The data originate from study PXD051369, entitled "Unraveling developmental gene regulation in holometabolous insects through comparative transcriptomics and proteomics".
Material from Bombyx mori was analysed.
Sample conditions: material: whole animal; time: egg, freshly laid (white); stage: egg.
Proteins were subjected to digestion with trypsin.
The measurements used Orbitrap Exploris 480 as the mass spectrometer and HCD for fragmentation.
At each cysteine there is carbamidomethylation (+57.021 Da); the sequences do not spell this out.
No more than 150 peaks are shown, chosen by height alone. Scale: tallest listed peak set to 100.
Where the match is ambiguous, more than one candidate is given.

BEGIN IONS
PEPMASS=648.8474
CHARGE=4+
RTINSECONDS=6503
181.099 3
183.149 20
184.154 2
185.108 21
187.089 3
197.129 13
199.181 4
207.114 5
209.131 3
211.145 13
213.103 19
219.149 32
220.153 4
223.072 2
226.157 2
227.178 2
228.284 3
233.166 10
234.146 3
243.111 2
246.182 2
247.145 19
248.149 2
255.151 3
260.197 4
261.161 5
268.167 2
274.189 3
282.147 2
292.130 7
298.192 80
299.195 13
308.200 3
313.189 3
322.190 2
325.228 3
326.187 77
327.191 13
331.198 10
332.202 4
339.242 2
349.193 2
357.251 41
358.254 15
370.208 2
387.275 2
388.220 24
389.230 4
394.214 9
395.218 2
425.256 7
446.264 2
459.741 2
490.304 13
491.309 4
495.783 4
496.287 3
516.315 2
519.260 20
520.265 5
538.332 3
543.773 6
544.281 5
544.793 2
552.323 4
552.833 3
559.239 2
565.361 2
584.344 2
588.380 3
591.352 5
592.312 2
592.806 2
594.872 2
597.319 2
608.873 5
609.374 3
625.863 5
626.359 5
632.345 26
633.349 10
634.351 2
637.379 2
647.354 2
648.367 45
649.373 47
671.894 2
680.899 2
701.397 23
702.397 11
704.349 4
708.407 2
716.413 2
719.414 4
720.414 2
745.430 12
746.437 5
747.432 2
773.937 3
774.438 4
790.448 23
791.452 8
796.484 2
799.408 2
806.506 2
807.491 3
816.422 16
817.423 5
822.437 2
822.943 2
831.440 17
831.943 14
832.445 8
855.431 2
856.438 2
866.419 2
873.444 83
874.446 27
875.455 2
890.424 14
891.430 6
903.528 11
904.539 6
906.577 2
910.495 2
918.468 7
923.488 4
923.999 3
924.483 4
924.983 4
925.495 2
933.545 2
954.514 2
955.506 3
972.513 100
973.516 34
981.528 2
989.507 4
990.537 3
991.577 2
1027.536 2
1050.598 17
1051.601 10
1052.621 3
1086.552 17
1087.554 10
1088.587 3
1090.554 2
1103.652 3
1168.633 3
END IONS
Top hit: no peptide assigned
Neutral mass: 2591.360 Da